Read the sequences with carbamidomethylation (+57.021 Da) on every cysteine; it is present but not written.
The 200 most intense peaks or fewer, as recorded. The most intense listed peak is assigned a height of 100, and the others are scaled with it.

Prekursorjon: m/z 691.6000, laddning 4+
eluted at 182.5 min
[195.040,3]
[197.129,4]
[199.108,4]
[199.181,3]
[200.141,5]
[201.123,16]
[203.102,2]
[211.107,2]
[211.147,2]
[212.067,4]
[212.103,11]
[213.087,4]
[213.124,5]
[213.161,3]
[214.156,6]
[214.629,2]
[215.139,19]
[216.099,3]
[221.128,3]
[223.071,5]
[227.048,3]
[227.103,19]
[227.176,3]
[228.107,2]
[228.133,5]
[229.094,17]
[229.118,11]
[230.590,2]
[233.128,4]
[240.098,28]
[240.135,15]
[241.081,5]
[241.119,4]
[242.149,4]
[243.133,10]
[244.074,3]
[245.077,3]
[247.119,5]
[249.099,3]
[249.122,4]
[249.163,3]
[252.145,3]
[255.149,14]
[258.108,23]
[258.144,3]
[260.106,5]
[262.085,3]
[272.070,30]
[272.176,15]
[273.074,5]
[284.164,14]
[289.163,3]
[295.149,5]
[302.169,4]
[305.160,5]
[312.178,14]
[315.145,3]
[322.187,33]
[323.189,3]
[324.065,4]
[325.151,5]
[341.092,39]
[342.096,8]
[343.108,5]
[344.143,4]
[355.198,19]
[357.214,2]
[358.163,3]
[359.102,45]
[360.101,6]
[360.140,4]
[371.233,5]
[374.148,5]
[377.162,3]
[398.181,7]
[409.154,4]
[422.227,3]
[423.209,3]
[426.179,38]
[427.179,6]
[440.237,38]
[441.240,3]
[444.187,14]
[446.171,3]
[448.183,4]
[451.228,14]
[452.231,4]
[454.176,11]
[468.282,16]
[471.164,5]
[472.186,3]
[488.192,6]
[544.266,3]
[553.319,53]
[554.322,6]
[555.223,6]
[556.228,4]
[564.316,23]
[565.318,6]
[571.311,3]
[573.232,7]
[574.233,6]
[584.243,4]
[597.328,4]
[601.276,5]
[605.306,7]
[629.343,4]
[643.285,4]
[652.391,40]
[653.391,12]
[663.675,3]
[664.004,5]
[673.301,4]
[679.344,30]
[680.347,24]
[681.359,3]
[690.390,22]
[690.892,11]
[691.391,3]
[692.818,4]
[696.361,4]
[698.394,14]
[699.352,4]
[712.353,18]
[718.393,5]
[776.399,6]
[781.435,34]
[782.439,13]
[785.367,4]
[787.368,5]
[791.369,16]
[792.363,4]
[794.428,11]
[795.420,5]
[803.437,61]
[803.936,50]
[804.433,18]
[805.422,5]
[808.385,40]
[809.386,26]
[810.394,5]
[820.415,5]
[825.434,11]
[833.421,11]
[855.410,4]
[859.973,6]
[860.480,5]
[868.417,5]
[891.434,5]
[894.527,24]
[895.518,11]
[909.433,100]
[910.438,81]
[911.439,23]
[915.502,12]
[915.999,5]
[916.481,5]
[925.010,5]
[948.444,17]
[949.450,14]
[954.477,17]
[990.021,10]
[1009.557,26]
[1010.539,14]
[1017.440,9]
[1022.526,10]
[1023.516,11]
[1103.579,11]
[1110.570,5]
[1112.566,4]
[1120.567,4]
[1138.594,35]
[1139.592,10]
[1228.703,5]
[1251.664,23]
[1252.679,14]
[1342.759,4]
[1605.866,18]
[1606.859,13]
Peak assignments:
  803.437 y13^2
  553.319 y4
  803.936 y13^2 iso1
  652.391 y5
  426.179 b3-18
  440.237 y3
  1138.594 y9
  781.435 y6
  240.098 b2-18
  1009.557 y8
  894.527 y7
  258.108 b2
  1251.664 y10
  355.198 int. PEK
  1605.866 y13
  712.353 int. PEKLED
  804.433 y13^2 iso2
  468.282 int. IPEK
  444.187 b3
  312.178 y2
  1606.859 y13 iso1
  782.439 y6 iso1
  653.391 y5 iso1
  915.502 y15-18^2
  794.428 y13-18^2
  1139.592 y9 iso1
  990.021 y16^2
  427.179 b3-18 iso1
  859.973 y14^2
  554.322 y4 iso1
  915.999 y15-18^2 iso1
  860.480 y14^2 iso1
  295.149 y2-17
  241.081 b2-17
  371.233 int. EKL
  597.328 int. PEKLE
  1120.567 y9-18
  785.367 b6
  423.209 y3-17
  441.240 y3 iso1
  422.227 y3-18
  358.163 int. LED
Peptide: EQWLNNMQ[+0.9840]IPEKLEDLEVIQHR
How sure: tentative
Other candidates: EQWLN[+0.9840]NMQIPEKLEDLEVIQHR [doubtful]; EQWLNN[+0.9840]MQIPEKLEDLEVIQHR [doubtful]
Too few site-determining ions to place the modification firmly.

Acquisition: Source organism: Homo sapiens. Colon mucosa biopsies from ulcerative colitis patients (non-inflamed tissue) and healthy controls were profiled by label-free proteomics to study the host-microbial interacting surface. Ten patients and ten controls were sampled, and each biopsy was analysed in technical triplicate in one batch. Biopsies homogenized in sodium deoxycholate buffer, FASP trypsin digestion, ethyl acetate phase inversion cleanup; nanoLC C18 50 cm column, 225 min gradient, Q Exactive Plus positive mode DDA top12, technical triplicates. Sample details: material: colon mucosa biopsy (sigmoid); clinical group: healthy control; method: nanoLC C18, Q Exactive Plus, positive DDA, label-free. Enzyme: trypsin. Ions fragmented via HCD.